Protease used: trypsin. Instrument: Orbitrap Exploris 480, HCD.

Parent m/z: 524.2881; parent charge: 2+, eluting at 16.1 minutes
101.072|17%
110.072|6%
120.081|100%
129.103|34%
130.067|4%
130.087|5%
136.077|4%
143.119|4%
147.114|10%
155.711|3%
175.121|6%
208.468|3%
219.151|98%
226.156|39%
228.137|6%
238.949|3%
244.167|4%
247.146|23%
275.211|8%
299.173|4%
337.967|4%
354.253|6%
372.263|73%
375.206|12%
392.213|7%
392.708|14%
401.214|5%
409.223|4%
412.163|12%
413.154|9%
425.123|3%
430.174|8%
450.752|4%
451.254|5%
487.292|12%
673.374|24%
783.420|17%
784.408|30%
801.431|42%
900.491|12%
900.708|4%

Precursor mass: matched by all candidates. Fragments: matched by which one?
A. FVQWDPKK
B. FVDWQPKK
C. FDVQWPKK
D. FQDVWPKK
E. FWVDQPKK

FVQWDPKK, candidate A. Ion matches (b and y): 11 for A, 8 for B, 5 for C, 5 for D and 5 for E.

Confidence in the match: very high, 99%
Identified fragments: 147.114: y1+, 275.211: y2+, 372.263: y3+, 487.292: y4+, 673.374: y5+, 801.431: y6+, 401.214: y6++, 900.491: y7+, 450.752: y7++, 247.146: b2+, 375.206: b3+, 129.103: y1-H2O+, 130.087: y1-NH3+, 354.253: y3-H2O+, 783.420: y6-H2O+, 784.408: y6-NH3+, 392.213: y6-H2O++, 392.708: y6-NH3++, 219.151: a2+, 226.156: int(PK), 228.137: int(VQ), 430.174: int(QWD), 101.072: imm. Q, 120.081: imm. F